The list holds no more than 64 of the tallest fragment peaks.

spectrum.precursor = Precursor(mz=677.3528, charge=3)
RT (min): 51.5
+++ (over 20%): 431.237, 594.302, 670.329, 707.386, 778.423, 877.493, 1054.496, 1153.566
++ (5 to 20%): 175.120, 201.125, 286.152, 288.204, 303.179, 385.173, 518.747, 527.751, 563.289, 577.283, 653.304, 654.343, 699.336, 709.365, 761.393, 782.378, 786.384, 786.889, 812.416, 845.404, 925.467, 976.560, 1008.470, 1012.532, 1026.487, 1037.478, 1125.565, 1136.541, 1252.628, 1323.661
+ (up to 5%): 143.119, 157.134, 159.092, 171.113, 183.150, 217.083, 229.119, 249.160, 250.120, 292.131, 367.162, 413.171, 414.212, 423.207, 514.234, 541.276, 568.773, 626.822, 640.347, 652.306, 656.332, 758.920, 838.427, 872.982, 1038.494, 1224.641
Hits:
1) N[+0.9840]GNNLRPASEVVALYQQR (confidence 35%)
2) NGNN[+0.9840]LRPASEVVALYQQR (confidence 30%)
3) NGN[+0.9840]NLRPASEVVALYQQR (confidence 20%)
4) other (confidence 15%)
Too few site-determining ions to place the modification firmly.
Annotation under the best match: [(175.120, "y1 +R"), (303.179, "y2 +Q"), (431.237, "y3 +Q"), (594.302, "y4 +Y"), (707.386, "y5 +L"), (778.423, "y6 +A"), (877.493, "y7 +V"), (976.560, "y8 +V"), (758.920, "y13(2+)"), (670.329, "b6"), (838.427, "b8 +PA"), (1054.496, "b10 +SE"), (527.751, "b10(2+)"), (1153.566, "b11 +V"), (577.283, "b11(2+)"), (1252.628, "b12 +V"), (626.822, "b12(2+)"), (1323.661, "b13 +A"), (286.152, "y2-17"), (414.212, "y3-17"), (761.393, "y6-17"), (653.304, "b6-17"), (1037.478, "b10-17"), (518.747, "b10-18(2+)"), (1136.541, "b11-17"), (568.773, "b11-17(2+)"), (1125.565, "a11"), (1224.641, "a12"), (143.119, "int(VA-28)"), (171.113, "int(VA)"), (201.125, "int(EV-28)"), (217.083, "int(SE)"), (229.119, "int(EV)"), (292.131, "int(YQ)"), (385.173, "int(PASE)")]

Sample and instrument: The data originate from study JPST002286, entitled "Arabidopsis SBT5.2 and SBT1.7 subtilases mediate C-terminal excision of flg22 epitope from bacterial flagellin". Sample conditions: organism: Arabidopsis thaliana; strain: Columbia; material: submerged culture medium; genotype: wild type; medium: B5 liquid medium with 1% sucrose; extract: Lys-C/trypsin digest. Proteins were cut into peptides with trypsin. Mass spectrometer Q Exactive, fragmentation HCD.